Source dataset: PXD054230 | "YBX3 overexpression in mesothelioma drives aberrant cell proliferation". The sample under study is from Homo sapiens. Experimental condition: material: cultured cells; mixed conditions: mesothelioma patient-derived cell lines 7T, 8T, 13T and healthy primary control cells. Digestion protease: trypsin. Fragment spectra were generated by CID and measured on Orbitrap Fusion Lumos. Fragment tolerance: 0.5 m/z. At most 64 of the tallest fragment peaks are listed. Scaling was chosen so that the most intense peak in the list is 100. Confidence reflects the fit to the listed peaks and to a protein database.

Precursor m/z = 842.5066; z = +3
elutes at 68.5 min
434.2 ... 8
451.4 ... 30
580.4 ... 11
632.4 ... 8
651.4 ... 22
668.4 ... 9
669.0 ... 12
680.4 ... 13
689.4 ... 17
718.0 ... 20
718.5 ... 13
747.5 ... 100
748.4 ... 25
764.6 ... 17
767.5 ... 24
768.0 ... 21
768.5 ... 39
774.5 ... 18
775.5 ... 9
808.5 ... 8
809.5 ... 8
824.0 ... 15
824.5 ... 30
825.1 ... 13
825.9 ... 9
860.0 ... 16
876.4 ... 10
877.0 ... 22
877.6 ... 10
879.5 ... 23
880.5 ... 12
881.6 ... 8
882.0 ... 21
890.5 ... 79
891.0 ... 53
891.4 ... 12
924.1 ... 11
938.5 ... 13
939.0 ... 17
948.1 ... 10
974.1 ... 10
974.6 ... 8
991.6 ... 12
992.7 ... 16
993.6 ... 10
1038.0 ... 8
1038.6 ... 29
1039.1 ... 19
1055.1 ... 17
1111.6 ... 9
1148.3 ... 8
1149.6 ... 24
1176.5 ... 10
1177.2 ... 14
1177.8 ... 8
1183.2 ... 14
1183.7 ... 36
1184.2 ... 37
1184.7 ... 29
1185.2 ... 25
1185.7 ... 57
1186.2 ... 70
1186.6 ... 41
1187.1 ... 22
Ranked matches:
1) [+304.2071]-IIAGDK[+304.2071]EVVIAQNDK[+304.2071]: fairly confident
Calculated monoisotopic mass: 2524.5046 Da
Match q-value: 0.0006
Measured neutral mass: 2524.498 Da
Residues whose order the peaks leave open: I1-D5, K6-E7, N13-D14
Peak labels: 451.4 [y1] | 668.4 [b7^2] | 680.4 [y3] | 718.0 [b8^2] | 767.5 [b9^2] | 774.5 [b5] | 775.5 [b5 13C] | 808.5 [y4] | 824.5 [b10^2] | 876.4 [y10^2] | 879.5 [y5] | 880.5 [y5 13C] | 974.6 [y6-H2O] | 992.7 [y6] | 993.6 [y6 13C] | 1038.0 [b14^2]